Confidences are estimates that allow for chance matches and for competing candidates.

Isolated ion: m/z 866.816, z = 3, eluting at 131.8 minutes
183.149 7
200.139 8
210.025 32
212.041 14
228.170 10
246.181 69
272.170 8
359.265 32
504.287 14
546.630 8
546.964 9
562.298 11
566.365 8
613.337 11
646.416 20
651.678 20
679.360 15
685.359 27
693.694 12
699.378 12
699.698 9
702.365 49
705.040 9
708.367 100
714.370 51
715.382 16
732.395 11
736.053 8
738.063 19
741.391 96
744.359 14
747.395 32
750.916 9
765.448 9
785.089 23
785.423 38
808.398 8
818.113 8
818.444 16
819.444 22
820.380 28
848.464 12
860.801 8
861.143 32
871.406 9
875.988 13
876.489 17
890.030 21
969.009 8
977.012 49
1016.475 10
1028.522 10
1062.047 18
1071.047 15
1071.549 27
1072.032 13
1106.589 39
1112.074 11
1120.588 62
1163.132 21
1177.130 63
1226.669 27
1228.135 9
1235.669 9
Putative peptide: RLYEEEIRVLQAHISDTSVIVK 99%
PTMs: none
Formula: C115H192N32O36
Calculated mass: 2597.4177 Da
Intensity explained: 42%
Protein match: Keratin, type II cuticular Hb5 (KRT85, P78386)
Residues: 258-279
Organism: Homo sapiens
Measured neutral mass: 2597.426 Da
Order not fixed by the main ion series: R1-E4, I7-Q11, S15-D16, T17-S18
Interpreted peaks: 246.181 y2; 1177.130 b20 2+; 1120.588 b19 2+; 977.012 b16 2+; 359.265 y3; 861.143 prec-NH3 3+; 820.380 b6; 1226.669 b21 2+; 1071.549 b8-H2O; 819.444 b13 2+; 890.030 y16 2+; 646.416 y6; 1062.047 b18-H2O 2+; 876.489 b14 2+ iso1; 715.382 b11 2+; 1071.047 b18 2+; 875.988 b14 2+; 848.464 y8; 562.298 b4; 1112.074 b19-NH3 2+; 228.170 y2-H2O; 750.916 b12 2+; 860.801 prec-H2O 3+

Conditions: Species in the dataset: Homo sapiens and Mus musculus. The proteins were cleaved with trypsin. Run on Q Exactive.